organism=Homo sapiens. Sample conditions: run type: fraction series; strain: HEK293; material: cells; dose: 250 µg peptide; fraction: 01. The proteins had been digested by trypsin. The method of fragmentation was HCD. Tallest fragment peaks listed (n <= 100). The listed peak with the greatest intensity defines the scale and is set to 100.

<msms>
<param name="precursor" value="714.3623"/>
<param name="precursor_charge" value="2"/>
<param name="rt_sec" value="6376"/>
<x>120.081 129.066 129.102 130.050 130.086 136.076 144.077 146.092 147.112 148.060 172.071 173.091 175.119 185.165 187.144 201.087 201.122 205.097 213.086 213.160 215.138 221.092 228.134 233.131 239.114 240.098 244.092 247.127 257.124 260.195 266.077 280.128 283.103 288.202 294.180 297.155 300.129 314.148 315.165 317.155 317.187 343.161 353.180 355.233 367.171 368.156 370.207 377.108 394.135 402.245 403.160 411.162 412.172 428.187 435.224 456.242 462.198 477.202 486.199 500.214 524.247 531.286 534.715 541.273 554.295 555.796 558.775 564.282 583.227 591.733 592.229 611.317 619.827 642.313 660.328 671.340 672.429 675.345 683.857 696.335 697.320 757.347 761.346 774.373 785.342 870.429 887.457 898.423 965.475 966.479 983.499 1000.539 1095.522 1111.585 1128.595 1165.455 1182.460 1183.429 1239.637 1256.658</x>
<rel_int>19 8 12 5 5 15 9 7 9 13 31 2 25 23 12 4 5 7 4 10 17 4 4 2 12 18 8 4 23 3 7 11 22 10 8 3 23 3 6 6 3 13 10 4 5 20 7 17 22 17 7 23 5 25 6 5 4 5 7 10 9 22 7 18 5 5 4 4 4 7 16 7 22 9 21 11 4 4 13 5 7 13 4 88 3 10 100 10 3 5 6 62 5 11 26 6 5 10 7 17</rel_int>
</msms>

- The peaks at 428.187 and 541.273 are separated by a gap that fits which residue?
  The difference is 113.086, which corresponds to leucine or isoleucine (L/I), residue mass 113.084.

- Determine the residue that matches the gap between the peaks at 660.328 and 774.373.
  gap=114.045; residue=asparagine (N); residue mass=114.043

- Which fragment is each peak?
  887.457 -> y7, 774.373 -> y6, 1000.539 -> y8, 172.071 -> b1, 1128.595 -> y9, 175.119 -> y1, 428.187 -> b3, 300.129 -> b2, 257.124 -> internal QQ, 411.162 -> b3-NH3, 531.286 -> y4, 283.103 -> b2-NH3, 619.827 -> y10-H2O²⁺, 660.328 -> y5, 541.273 -> b4, 1256.658 -> y10, 402.245 -> y3, 757.347 -> y6-NH3, 288.202 -> y2, 870.429 -> y7-NH3, 524.247 -> b4-NH3, 144.077 -> a1, 642.313 -> y5-H2O, 244.092 -> internal NE, 370.207 -> internal QQL, 1239.637 -> y10-NH3, 435.224 -> y7-H2O²⁺, 555.796 -> y9-H2O²⁺, 228.134 -> internal LN, 355.233 -> internal QLL

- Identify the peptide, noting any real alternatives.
  - (carb)-QQQLLNEENLR (99%)

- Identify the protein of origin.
  ATPase family AAA domain-containing protein 3A (ATAD3A, Q9NVI7), residues 147 to 157 (shared; other genes: 1).